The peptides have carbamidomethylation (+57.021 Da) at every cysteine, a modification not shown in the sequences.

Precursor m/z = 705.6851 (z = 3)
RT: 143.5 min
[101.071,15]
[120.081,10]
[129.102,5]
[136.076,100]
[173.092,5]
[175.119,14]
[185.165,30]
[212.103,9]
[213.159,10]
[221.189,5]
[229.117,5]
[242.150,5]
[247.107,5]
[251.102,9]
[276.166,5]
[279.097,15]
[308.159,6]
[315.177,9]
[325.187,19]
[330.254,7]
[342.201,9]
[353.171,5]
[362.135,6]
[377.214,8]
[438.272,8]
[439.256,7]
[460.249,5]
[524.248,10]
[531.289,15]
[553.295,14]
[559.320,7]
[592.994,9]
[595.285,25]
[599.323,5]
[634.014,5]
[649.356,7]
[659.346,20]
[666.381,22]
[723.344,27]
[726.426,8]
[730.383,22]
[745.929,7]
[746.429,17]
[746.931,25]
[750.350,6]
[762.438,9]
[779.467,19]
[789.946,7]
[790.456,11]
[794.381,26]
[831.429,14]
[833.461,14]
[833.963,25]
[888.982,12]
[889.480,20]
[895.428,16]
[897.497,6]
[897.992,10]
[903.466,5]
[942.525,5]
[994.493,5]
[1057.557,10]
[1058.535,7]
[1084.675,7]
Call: NPLIDLLYDYTAQAM[+15.9949]TTR [99%]
Chemical formula: C93H147N23O31S; Monoisotopic mass: 2114.0354 Da; Intensity explained: 62%; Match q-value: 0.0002; Measured neutral mass: 2114.033 Da; Residues the ladder does not order: N1-P2
Labelled peaks: 101.07 immonium Q, 136.08 immonium Y, 173.09 int TA, 175.12 y(1), 212.10 b(2), 229.12 int ID, 251.10 int YD-CO, 276.17 y(2), 279.10 int YD, 308.16 b(3)-NH3, 325.19 b(3), 342.20 int LID, 353.17 y(6)-H2O++, 377.21 y(3), 438.27 b(4), 439.26 int PLID, 460.25 y(4)-CH4SO, 524.25 y(4), 531.29 y(5)-CH4SO, 553.30 b(5), 595.29 y(5), 649.36 b(6)-NH3, 659.35 y(6)-CH4SO, 666.38 b(6), 723.34 y(6), 730.38 y(7)-CH4SO, 762.44 b(7)-NH3, 779.47 b(7), 794.38 y(7), 831.43 y(8)-CH4SO, 895.43 y(8), 942.53 b(8), 994.49 y(9)-CH4SO, 1057.56 b(9)

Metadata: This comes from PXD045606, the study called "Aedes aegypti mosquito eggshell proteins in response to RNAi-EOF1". The specimen is from Aedes aegypti aegypti. The sample: material: eggshell from mature ovarian follicles; extract: 6 M guanidine hydrochloride extraction, gel band; time: 4 days after blood meal. Protein digestion was performed with trypsin. Instrument used: Q Exactive Plus.